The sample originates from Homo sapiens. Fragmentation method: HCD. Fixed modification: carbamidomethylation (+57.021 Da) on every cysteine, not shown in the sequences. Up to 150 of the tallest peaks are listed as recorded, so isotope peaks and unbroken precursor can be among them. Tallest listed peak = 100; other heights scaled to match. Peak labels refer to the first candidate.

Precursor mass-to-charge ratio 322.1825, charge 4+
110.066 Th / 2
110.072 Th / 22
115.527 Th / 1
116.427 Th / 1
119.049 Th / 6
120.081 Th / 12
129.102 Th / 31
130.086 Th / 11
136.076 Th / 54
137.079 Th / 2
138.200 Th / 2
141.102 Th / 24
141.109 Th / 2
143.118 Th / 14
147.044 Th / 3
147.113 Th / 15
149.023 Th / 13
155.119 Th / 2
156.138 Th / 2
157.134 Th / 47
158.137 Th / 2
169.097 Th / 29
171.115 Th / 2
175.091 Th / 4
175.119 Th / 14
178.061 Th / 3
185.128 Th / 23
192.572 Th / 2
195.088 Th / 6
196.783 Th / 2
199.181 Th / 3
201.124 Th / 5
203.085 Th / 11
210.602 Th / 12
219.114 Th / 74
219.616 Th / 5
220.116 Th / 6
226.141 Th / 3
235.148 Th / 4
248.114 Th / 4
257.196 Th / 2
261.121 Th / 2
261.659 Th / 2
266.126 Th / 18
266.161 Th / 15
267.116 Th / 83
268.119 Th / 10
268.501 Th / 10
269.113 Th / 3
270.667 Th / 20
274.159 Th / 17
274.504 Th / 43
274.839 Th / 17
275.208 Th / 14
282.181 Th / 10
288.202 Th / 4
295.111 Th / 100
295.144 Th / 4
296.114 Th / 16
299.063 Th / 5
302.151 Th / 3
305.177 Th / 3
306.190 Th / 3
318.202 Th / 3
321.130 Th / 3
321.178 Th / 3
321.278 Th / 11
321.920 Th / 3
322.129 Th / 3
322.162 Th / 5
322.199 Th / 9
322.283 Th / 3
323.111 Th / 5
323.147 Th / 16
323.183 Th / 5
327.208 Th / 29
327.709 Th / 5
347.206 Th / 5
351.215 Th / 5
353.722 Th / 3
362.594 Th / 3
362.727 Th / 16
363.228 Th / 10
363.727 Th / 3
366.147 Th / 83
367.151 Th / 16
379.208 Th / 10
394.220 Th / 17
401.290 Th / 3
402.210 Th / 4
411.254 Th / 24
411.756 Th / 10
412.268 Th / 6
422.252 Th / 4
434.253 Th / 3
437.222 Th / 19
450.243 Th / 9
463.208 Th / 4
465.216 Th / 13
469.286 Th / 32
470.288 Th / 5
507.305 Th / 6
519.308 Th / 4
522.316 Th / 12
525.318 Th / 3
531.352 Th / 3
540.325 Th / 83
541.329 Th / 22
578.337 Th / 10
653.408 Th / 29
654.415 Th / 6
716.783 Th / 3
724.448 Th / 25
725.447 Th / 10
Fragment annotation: 110.072 is Imm-H, 129.102 is y1-18, 130.086 is y1-17, 136.076 is Imm-Y, 137.079 is Imm-Y M+1, 141.102 is internal-PA-28, 147.113 is y1, 157.134 is internal-AL-28, 158.137 is internal-AL-28 M+1, 169.097 is internal-PA, 175.091 is internal-MA-28, 185.128 is internal-AL, 195.088 is internal-GH, 203.085 is internal-MA, 235.148 is y4(2+), 257.196 is y2-18, 266.126 is internal-AGH, 266.161 is internal-HK, 267.116 is a2, 268.119 is a2 M+1, 270.667 is y5(2+), 274.504 is y8(3+), 274.839 is y8(3+) M+1, 275.208 is y2, 282.181 is internal-PAL, 295.111 is b2, 296.114 is b2 M+1, 302.151 is internal-MAV, 323.183 is internal-GHK, 327.208 is y6(2+), 327.709 is y6(2+) M+1, 362.727 is y7(2+), 363.228 is y7(2+) M+1, 363.727 is y7(2+) M+2, 366.147 is b3, 367.151 is b3 M+1, 379.208 is internal-LAGH, 394.220 is internal-AGHK, 411.254 is y8(2+), 411.756 is y8(2+) M+1, 412.268 is y3, 437.222 is a4, 465.216 is b4, 469.286 is y4, 470.288 is y4 M+1, 540.325 is y5, 541.329 is y5 M+1, 653.408 is y6, 654.415 is y6 M+1, 724.448 is y7, 725.447 is y7 M+1
Ranked matches: {"YMAVPALAGHKK": "99%"}
Theoretical neutral mass: 1284.7013 Da; Share of listed intensity explained: 74%; Precursor neutral mass: 1284.701 Da; Stretches of unproven order: Y1-M2